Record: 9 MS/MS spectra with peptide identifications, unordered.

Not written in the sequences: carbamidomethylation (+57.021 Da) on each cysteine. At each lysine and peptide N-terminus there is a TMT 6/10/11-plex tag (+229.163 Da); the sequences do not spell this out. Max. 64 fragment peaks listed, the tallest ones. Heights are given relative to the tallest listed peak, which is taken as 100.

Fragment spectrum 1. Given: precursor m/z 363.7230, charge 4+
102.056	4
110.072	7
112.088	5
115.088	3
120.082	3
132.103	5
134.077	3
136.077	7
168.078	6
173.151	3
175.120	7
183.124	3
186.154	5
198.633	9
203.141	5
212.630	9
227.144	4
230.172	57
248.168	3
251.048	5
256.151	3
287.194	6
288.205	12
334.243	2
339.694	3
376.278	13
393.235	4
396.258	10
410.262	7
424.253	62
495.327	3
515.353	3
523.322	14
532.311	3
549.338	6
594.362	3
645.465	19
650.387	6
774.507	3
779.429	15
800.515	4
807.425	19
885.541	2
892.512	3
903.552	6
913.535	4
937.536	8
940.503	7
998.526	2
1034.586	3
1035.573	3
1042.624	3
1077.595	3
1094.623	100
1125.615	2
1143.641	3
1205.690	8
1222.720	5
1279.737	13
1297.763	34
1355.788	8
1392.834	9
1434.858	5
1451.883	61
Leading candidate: YREELRK, very likely
Modified residues: only the fixed ones
Protein's organism: Cupriavidus necator
Ions assigned:
y1 +K	376.278
y3 +LR	645.465
y4 +E	774.507
y5 +E	903.552
b1 +Y	393.235
b2 +R	549.338
b3 2+ +E	339.694
b4 +E	807.425
y2-NH3	515.353
y5-H2O	885.541
y6-NH3	1042.624
b2-NH3	532.311
a3	650.387
a4	779.429
precursor	1451.883
Imm-E	102.056
Imm-R-NH3	112.088
Imm-Y	136.077
whole tag	230.172

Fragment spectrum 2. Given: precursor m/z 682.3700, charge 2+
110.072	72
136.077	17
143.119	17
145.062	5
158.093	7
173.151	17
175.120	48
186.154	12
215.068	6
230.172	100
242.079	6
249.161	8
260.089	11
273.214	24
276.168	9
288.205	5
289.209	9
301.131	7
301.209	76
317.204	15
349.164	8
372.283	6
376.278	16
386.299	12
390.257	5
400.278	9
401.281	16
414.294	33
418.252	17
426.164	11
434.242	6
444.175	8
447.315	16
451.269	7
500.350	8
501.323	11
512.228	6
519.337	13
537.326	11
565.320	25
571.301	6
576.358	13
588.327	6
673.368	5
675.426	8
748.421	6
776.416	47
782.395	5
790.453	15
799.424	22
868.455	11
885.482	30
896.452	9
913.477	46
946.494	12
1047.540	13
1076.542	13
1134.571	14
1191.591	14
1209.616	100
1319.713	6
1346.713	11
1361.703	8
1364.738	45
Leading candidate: STFPNHYIR, near certain
Modified residues: only the fixed ones
Ions assigned:
y1 +R	175.120
y2 +I	288.205
y3 +Y	451.269
y4 +H	588.327
y6 +PN	799.424
y7 +F	946.494
y8 +T	1047.540
b1 +S	317.204
b2 +T	418.252
b3 +F	565.320
b5 +PN	776.416
b6 +H	913.477
b7 +Y	1076.542
y1-NH3	158.093
y3-NH3	434.242
y4-NH3	571.301
y6-NH3	782.395
b6-NH3	896.452
a1	289.209
a2	390.257
a3	537.326
a5	748.421
a6	885.482
precursor-H2O 2+	673.368
int. PNH	349.164
int. PNHY	512.228
Imm-H	110.072
Imm-Y	136.077
whole tag	230.172

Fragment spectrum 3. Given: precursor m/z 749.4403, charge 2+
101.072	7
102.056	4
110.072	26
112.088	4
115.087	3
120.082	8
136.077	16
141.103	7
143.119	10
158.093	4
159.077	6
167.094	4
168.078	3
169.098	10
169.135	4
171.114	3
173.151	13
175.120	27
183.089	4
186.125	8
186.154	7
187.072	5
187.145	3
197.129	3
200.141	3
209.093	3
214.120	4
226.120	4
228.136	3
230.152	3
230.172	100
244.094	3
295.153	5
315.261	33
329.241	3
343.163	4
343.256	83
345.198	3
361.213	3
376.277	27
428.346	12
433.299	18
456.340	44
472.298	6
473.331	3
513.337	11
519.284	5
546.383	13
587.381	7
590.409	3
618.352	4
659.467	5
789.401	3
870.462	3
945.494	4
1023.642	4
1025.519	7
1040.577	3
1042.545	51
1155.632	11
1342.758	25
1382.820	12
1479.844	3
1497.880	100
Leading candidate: LIPAGTGLAYHR, very likely
Modified residues: only the fixed ones
Protein's organism: Cupriavidus necator
Ions assigned:
y1 +R	175.120
y9	945.494
y10 +P	1042.545
y11 +I	1155.632
b1 +L	343.256
b2 +I	456.340
b9	1023.642
y1-NH3	158.093
y2-NH3	295.153
y10-NH3	1025.519
a1	315.261
a2	428.346
precursor	1497.880
int. PAG	226.120
Imm-H	110.072
Imm-R-NH3	112.088
Imm-Y	136.077
whole tag	230.172

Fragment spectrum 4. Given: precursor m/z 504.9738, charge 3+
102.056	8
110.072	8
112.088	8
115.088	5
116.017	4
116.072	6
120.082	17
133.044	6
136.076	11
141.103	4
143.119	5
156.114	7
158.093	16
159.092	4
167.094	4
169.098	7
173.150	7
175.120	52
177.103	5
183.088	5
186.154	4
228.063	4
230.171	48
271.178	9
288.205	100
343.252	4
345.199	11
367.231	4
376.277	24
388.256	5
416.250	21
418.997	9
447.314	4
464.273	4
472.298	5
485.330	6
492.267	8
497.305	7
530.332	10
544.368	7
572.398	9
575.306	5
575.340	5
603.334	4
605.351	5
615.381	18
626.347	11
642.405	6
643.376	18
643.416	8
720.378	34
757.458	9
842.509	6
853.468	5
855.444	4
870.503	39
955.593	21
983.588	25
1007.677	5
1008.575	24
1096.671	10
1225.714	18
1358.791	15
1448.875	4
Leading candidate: RQEINLIELR, near certain
Modified residues: only the fixed ones
Protein's organism: Cupriavidus necator
Ions assigned:
y1 +R	175.120
y2 +L	288.205
y4 +IE	530.332
y5 +L	643.416
y6 +N	757.458
b3 +RQE	643.376
b5 +IN	870.503
b6 +L	983.588
b7 +I	1096.671
b8 +E	1225.714
y1-NH3	158.093
y2-NH3	271.178
b2-NH3	497.305
b3-NH3	626.347
b5-NH3	853.468
a3	615.381
a5	842.509
a6	955.593
Imm-E	102.056
Imm-R-NH3	112.088
whole tag	230.171

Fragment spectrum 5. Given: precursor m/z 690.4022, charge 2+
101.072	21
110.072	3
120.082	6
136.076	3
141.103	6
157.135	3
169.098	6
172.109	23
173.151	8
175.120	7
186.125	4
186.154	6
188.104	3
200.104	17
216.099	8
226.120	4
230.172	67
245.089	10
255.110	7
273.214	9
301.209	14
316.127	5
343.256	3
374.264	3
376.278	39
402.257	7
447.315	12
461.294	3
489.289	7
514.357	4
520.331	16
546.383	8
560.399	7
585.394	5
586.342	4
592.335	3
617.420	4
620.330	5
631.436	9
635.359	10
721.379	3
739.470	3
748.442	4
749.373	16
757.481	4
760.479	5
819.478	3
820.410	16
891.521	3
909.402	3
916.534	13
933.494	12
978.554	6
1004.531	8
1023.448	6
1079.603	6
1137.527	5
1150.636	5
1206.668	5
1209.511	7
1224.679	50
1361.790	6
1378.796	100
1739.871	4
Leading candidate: ATSMEALAK, near certain
Modified residues: only the fixed ones
Protein's organism: Cupriavidus necator
Ions assigned:
y1 +K	376.278
y2 +A	447.315
y3 +L	560.399
y4 +A	631.436
y5 +E	760.479
y6 +M	891.521
y7 +S	978.554
y8 +T	1079.603
b1 +A	301.209
b2 +T	402.257
b3 +S	489.289
b4 +M	620.330
b5 +E	749.373
b6 +A	820.410
b7 +L	933.494
b8 +A	1004.531
a1	273.214
a2	374.264
a3	461.294
a4	592.335
a5	721.379
whole tag	230.172

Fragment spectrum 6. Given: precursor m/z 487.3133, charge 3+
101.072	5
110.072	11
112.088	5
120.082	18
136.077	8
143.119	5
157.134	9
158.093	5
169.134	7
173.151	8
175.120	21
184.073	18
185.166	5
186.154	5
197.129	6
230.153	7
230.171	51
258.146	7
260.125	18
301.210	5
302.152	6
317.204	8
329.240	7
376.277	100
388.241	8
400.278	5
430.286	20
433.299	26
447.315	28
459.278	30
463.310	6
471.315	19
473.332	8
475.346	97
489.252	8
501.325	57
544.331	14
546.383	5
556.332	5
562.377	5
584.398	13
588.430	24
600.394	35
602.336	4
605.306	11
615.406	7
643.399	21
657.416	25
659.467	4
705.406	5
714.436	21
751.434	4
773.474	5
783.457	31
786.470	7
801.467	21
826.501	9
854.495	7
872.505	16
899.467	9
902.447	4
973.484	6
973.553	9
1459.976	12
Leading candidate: SLAVGGSAIVK, near certain
Modified residues: only the fixed ones
Protein's organism: Cupriavidus necator
Ions assigned:
y1 +K	376.277
y2 +V	475.346
y3 +I	588.430
y4 +A	659.467
b1 +S	317.204
b2 +L	430.286
b3 +A	501.325
b4 +V	600.394
b5 +G	657.416
b6 +G	714.436
b7 +S	801.467
b8 +A	872.505
b7-H2O	783.457
b8-H2O	854.495
a3	473.332
a7	773.474
whole tag	230.171

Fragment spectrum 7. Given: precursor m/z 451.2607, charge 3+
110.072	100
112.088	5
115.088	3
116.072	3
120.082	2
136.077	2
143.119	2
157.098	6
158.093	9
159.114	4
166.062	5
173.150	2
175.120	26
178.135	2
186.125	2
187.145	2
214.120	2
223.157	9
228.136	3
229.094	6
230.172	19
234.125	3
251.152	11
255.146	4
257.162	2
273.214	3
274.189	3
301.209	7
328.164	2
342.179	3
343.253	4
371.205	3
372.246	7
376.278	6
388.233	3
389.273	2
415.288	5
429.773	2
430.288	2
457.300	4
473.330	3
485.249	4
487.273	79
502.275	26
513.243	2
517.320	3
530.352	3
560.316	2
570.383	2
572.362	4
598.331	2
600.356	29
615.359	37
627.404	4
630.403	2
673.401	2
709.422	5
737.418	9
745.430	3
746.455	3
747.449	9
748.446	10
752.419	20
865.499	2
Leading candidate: AADLHINNVR, near certain
Modified residues: only the fixed ones
Protein's organism: Cupriavidus necator
Ions assigned:
y1 +R	175.120
y2 +V	274.189
y3 +N	388.233
y4 +N	502.275
y5 +I	615.359
y6 +H	752.419
y7 +L	865.499
b1 +A	301.209
b2 +A	372.246
b3 +D	487.273
b4 +L	600.356
b5 +H	737.418
y1-NH3	158.093
y2-NH3	257.162
y3-NH3	371.205
y4-NH3	485.249
y5-NH3	598.331
a1	273.214
a4	572.362
a5	709.422
int. NV-CO	186.125
int. NV	214.120
int. LH-CO	223.157
int. IN	228.136
int. NN	229.094
int. LH	251.152
int. NNV	328.164
int. INN	342.179
Imm-H	110.072
Imm-R-NH3	112.088
whole tag	230.172

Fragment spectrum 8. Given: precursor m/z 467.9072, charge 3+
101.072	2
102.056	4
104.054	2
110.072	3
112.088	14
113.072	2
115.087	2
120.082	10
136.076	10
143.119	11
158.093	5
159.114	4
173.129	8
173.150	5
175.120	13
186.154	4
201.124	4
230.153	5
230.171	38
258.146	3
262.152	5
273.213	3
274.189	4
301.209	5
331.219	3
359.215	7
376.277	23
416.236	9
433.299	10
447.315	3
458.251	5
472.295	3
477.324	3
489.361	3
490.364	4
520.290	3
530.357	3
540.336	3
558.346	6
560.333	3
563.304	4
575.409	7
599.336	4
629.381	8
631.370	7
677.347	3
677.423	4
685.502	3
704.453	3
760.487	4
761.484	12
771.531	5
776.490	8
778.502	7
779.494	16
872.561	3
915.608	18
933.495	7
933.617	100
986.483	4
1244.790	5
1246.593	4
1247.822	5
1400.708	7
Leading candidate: ADFNSYGSRR, very likely
Modified residues: only the fixed ones
Protein's organism: Cupriavidus necator
Ions assigned:
y1 +R	175.120
y2 +R	331.219
y8	986.483
b1 +A	301.209
b2 +D	416.236
b3 +F	563.304
b4 +N	677.347
y1-NH3	158.093
y4-NH3	458.251
a1	273.213
Imm-R-NH3	112.088
Imm-F	120.082
Imm-Y	136.076
whole tag	230.171

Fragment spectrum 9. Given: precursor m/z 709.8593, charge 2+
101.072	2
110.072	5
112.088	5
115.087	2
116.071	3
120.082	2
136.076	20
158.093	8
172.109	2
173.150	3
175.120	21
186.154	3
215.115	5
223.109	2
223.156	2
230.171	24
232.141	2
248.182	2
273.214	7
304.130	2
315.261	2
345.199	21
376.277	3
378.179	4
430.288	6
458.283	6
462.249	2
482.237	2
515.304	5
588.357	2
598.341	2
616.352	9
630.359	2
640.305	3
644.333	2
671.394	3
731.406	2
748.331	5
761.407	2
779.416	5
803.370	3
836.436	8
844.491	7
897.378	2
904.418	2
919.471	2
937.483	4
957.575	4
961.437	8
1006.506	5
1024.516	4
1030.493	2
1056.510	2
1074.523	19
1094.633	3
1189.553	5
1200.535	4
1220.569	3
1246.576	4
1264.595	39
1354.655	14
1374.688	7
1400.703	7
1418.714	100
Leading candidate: DLGTYGTSYGR, near certain
Modified residues: only the fixed ones
Protein's organism: Cupriavidus necator
Ions assigned:
y1 +R	175.120
y2 +G	232.141
y4 +SY	482.237
y6 +GT	640.305
y7 +Y	803.370
y8 +T	904.418
y9 +G	961.437
y10 +L	1074.523
b1 +D	345.199
b2 +L	458.283
b3 +G	515.304
b4 +T	616.352
b5 +Y	779.416
b6 +G	836.436
b7 +T	937.483
b8 +S	1024.516
y1-NH3	158.093
y2-NH3	215.115
y3-NH3	378.179
y10-H2O	1056.510
b4-H2O	598.341
b5-H2O	761.407
b7-H2O	919.471
b8-H2O	1006.506
a2	430.288
a4	588.357
precursor	1418.714
Imm-R-NH3	112.088
Imm-Y	136.076
whole tag	230.171

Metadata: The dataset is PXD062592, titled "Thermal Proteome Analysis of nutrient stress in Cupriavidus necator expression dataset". Sample organism: Cupriavidus necator H16. Protein cleavage by trypsin. The instrument in this experiment was Q Exactive. Note that fragments of known charge are reported as if singly charged.